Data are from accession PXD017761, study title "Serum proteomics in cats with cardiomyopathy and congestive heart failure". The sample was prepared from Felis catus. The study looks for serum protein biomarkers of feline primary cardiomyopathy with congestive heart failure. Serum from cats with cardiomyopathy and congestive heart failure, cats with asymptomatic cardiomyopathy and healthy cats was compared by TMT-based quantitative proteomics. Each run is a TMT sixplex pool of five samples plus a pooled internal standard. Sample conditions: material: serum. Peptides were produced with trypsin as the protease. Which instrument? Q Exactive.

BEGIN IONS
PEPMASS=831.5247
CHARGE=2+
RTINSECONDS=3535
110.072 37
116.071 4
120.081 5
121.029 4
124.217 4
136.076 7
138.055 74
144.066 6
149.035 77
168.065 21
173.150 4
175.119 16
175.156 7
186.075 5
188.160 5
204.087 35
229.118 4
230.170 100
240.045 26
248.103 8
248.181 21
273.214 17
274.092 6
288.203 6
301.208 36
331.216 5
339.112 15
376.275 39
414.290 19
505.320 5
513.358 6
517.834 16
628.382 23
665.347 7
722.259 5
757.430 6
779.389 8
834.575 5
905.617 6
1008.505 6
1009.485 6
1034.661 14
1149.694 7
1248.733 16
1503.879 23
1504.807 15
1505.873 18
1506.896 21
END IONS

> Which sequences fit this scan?
[TMT6plex]-AIVDEATK[TMT6plex]K[TMT6plex] (confidence 99%)

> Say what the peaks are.
tag ion	230.17
a1	273.21
b1	301.21
y1	376.28
b2	414.29
b3	513.36
y5 2+	517.83
b4	628.38
b5	757.43
y3	834.58
y4	905.62
y5	1034.66
y6	1149.69

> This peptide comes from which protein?
Apolipoprotein A-I (APOA1, A0ABI7YH13), residues 304 to 312.

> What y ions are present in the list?
y1, y3, y4, y5 and y6.

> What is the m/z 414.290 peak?
m/z 414.290 is b2: the first 2 residues (AI), charge 1+.